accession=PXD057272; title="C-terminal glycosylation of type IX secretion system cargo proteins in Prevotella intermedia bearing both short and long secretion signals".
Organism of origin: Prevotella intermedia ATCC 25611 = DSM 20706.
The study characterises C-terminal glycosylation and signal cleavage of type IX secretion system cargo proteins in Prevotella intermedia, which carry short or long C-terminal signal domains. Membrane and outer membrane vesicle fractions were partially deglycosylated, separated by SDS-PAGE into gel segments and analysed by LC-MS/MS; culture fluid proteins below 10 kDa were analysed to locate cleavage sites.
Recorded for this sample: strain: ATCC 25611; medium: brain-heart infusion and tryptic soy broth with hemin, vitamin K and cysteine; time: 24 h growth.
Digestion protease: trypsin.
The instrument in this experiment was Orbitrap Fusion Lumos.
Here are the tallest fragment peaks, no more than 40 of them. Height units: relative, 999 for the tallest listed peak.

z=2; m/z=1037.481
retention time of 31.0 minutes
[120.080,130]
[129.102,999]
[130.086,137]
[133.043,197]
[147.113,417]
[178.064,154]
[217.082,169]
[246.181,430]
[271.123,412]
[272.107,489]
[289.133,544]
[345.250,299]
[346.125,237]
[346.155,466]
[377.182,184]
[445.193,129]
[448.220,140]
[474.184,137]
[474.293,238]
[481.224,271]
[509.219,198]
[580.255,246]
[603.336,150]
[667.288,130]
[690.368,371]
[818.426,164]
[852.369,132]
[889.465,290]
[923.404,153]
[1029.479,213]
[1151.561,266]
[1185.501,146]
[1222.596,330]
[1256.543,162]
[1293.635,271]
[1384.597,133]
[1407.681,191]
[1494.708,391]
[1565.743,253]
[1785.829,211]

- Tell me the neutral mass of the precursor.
  It is 2072.947 Da, since (m/z − 1.00728) × 2 gives that value.

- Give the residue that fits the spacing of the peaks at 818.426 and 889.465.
  Here the gap is 71.039, a match for alanine (A) with its residue mass of 71.037.

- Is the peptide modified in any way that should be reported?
  Yes, carbamidomethylation on C1.

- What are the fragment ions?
  147.113 -> y1 +K | 246.181 -> y2 +V | 345.250 -> y3 +V | 474.293 -> y4 +E | 603.336 -> y5 +E | 690.368 -> y6 +S | 818.426 -> y7 +Q | 889.465 -> y8 +A | 1151.561 -> y10 +DF | 1222.596 -> y11 +A | 1293.635 -> y12 +A | 1407.681 -> y13 +N | 1494.708 -> y14 +S | 1565.743 -> y15 +A | 1785.829 -> y17 +GY | 289.133 -> b2 +C[+57.0215]K | 346.155 -> b3 +G | 509.219 -> b4 +Y | 580.255 -> b5 +A | 667.288 -> b6 +S | 852.369 -> b8 +NA | 923.404 -> b9 +A | 1185.501 -> b11 +DF | 1256.543 -> b12 +A | 1384.597 -> b13 +Q | 129.102 -> y1-H2O | 130.086 -> y1-NH3 | 271.123 -> b2-H2O | 272.107 -> b2-NH3 | 133.043 -> a1 | 481.224 -> a4 | 217.082 -> SE internal | 346.125 -> SEE internal | 445.193 -> SEEV internal | 474.184 -> QSEE internal | 120.080 -> F immonium

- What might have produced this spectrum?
  C[+57.0215]KGYASNAADFAQSEEVVK [very strong]

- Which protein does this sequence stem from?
  3-oxoacyl-[acyl-carrier-protein] reductase (fabG, A0A2M8M3H7), residues 58 to 76.